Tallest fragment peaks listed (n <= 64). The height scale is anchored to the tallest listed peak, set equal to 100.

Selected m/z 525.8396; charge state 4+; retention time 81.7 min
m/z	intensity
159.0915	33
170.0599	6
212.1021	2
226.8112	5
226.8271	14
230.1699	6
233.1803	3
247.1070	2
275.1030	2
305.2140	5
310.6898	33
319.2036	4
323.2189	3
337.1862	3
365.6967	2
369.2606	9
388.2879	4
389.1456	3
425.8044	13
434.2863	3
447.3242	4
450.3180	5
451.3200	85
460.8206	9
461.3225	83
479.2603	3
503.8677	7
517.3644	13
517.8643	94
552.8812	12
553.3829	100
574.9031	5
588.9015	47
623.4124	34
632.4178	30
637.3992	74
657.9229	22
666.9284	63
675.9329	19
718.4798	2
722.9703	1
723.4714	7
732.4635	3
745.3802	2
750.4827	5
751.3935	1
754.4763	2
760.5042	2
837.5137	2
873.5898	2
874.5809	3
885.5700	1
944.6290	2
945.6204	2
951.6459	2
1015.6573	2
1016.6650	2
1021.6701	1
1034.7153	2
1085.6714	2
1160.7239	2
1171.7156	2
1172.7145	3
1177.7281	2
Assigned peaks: 451.3200 y1 +K(tmtpro); 637.3992 y2 +W; 319.2036 y2²⁺; 750.4827 y3 +L; 837.5137 y4 +S; 369.2606 b1²⁺ +(tmtpro)-K(tmtpro); 425.8044 b2²⁺ +L; 461.3225 b3²⁺ +A; 1034.7153 b4 +I; 517.8643 b4²⁺; 553.3829 b5²⁺ +A; 588.9015 b6²⁺ +A; 632.4178 b7²⁺ +S; 675.9329 b8²⁺ +S; 310.6898 y2-NH3²⁺; 623.4124 b7-H2O²⁺; 666.9284 b8-H2O²⁺; 723.4714 b9-H2O²⁺; 159.0915 immonium W; 305.2140 whole tag
Hits:
  (tmtpro)-K(tmtpro)LAIAASSLWK(tmtpro) [99%]
Mods: a TMTpro tag on the N-terminus, a TMTpro tag on K1 and a TMTpro tag on K11
Molecular formula: C80[13C]21H169N17[15N]6O23
Calculated mass: 2099.3288 Da
Precursor mass error: +0.2 ppm
Cleavages seen: 10 of 10

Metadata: Enzymatic digestion was performed using trypsin. What were the spectra measured on? Orbitrap Fusion Lumos.